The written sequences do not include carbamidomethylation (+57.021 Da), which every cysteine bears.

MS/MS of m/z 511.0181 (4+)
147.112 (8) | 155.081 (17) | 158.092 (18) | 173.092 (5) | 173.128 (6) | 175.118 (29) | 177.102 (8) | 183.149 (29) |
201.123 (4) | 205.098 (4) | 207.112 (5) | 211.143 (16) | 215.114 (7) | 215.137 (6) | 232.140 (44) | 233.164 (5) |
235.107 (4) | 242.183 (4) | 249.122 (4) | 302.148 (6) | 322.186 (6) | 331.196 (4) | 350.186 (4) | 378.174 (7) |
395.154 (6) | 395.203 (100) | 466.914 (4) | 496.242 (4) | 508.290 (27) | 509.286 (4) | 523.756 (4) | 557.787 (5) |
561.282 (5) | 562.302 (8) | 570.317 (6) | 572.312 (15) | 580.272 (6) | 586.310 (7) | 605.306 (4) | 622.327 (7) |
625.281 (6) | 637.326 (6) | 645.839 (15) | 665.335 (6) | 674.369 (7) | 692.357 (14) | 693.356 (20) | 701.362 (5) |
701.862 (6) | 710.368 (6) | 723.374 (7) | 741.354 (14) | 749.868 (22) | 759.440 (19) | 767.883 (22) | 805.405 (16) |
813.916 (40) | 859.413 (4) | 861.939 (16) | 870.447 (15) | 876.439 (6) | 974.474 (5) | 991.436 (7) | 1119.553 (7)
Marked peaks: 175.118 y1, 232.140 y2, 395.203 y3, 508.290 y4, 622.327 y5, 723.374 y6, 870.447 y7, 570.317 y9^2, 692.357 y11^2, 749.868 y12^2, 813.916 y13^2, 205.098 b2, 302.148 b3, 586.310 b10^2, 710.368 b12^2, 158.092 y1-NH3, 215.114 y2-NH3, 378.174 y3-NH3, 605.306 y5-NH3, 741.354 y12-NH3^2, 805.405 y13-NH3^2, 861.939 y14-NH3^2, 701.362 b12-H2O^2, 701.862 b12-NH3^2, 177.102 a2, 155.081 internal GP, 183.149 internal PL-CO, 211.143 internal PL, 249.122 internal FT
Best match: FGPLKDEDRIFTNLYGR
Confidence: confident
Modified residues: none; Elemental formula: C93H141N25O27; Intensity explained: 67%; Bond coverage: 13 of 16; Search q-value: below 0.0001; Source protein: NDUFV1 (MEDL_44892, A0A8S3TF75); Residues: 37-53; Taxon: Mytilus edulis; Precursor neutral mass: 2040.043 Da

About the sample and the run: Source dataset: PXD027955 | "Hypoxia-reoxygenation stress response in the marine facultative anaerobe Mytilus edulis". The material is from Mytilus edulis. The sample: material: digestive gland mitochondria; extract: phosphoprotein enrichment; treatment: normoxic control. Proteolytic enzyme: trypsin. What were the spectra measured on? Q Exactive.